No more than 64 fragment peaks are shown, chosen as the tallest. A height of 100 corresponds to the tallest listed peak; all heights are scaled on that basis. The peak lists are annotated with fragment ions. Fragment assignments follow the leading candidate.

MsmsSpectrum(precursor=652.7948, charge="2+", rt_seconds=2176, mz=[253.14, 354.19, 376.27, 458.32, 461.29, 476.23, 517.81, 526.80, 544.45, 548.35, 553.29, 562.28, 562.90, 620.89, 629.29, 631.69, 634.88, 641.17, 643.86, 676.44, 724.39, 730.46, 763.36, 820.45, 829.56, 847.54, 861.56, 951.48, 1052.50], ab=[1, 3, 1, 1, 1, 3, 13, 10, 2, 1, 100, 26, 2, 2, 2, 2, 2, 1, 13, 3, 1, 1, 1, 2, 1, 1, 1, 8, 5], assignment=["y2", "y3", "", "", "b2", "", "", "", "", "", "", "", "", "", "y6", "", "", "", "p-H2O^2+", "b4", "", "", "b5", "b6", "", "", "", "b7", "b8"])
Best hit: (tmt)-C(cam)ASQSGMTAY [good]
Chemical formula: C50[13C]4H86N13[15N]O19S2
Calculated monoisotopic mass: 1303.5740 Da
Matched intensity: 19%
Bonds covered: 6 of 9
Protein: Calponin-2 (CNN2, Q99439)
Protein positions: 175-184
Measured neutral mass: 1303.575 Da
Specificity: one end was not made by the enzyme

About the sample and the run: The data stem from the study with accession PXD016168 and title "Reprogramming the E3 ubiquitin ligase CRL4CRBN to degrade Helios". This one is from Homo sapiens. Experimental condition: run type: fraction series; strain: Jurkat; material: cells; health: T-cell acute lymphoblastic leukemia cell line; time: 4 hours; tmt channels: vehicle (DMSO) x3, ALV1 1 µM, ALV2 1 µM; fraction: 15. The peptides come from proteins digested with trypsin. Note that the data were acquired on Orbitrap Fusion Lumos with CID fragmentation. Fragments were measured at unit resolution, so match them within 0.5 m/z.